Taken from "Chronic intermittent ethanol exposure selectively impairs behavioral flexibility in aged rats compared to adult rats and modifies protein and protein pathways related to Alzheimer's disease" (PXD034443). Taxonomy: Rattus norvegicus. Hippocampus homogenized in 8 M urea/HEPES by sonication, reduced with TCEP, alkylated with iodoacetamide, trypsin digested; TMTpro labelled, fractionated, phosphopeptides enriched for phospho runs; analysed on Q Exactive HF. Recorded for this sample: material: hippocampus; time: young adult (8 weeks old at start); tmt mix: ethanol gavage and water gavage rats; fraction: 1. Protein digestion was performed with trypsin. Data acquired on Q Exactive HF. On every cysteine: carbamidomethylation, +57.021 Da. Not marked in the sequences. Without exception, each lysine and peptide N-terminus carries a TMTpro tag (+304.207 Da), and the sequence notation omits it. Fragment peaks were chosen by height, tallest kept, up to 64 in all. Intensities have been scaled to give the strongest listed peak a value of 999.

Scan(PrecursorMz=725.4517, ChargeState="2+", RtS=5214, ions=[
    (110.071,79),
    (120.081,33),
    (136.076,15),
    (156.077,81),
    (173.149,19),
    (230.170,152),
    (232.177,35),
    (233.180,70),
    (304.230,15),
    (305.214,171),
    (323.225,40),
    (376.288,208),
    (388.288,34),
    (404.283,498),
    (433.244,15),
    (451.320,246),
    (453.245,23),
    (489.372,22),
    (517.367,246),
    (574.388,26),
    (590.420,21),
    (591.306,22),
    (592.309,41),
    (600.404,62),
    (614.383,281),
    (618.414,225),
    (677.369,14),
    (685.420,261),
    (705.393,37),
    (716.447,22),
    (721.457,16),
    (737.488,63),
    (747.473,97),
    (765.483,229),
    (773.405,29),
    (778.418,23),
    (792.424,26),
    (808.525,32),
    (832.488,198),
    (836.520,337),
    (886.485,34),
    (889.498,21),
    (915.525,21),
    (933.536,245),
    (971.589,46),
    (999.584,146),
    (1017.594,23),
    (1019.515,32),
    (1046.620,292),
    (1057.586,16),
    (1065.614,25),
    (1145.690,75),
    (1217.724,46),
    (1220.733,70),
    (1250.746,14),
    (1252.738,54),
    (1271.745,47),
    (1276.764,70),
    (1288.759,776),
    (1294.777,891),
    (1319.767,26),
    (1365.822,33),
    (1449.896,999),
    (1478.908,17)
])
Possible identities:
1) VLTFAYK - 0.99
Modified residues: only the fixed ones | Formula: C58[13C]14H114N10[15N]4O16 | Monoisotopic mass: 1448.8888 Da | Mass error: +0.0 ppm | Matched intensity: 62% | Backbone bonds with an ion: 6 of 6 | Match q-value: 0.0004 | Organism: Rattus norvegicus | Measured neutral mass: 1448.889 Da | Order not fixed by the main ion series: none
Ion assignments:
120.081: Imm-F
136.076: Imm-Y
305.214: intact tag
376.288: a1
404.283: b1
433.244: int(LTFA)
451.320: y1
489.372: a2
517.367: b2
590.420: a3
600.404: b3-H2O
614.383: y2
618.414: b3
685.420: y3
716.447: precursor-H2O++
737.488: a4
747.473: b4-H2O
765.483: b4
808.525: a5
832.488: y4
836.520: b5
915.525: y5-H2O
933.536: y5
971.589: a6
999.584: b6
1046.620: y6
1449.896: precursor